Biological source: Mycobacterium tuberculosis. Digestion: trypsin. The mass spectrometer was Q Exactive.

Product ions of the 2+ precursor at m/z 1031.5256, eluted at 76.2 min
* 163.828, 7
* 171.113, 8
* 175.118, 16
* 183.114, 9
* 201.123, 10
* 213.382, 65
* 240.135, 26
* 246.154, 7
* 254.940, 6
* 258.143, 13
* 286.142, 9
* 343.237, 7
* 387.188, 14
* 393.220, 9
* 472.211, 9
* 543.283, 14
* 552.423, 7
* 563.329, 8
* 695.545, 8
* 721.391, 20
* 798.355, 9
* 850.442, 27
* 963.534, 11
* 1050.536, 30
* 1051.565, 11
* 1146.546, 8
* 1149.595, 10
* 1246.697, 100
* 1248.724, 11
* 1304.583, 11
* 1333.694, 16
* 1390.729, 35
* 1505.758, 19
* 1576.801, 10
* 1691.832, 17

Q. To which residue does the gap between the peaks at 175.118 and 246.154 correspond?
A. Subtraction gives 71.036, which matches the residue mass of alanine (A) (71.037).

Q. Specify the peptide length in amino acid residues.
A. Length: 21 residues.

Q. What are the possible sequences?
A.
- VTGLDADGSPVSIEGTGLFAR [very strong, 99%]

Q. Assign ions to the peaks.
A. 175.12 y1, 246.15 y2, 393.22 y3, 563.33 y5, 721.39 y7, 850.44 y8, 963.53 y9, 1246.70 y12, 1333.69 y13, 1390.73 y14, 1505.76 y15, 1576.80 y16, 1691.83 y17, 201.12 b2, 258.14 b3, 183.11 b2-H2O, 240.14 b3-H2O, 798.36 b9-H2O, 171.11 internal GL, 387.19 internal TGLD

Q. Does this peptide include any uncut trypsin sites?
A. No site was missed.

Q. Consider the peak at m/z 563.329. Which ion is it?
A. That's y5 at m/z 563.329, in other words the last 5 residues (GLFAR), charge 1+.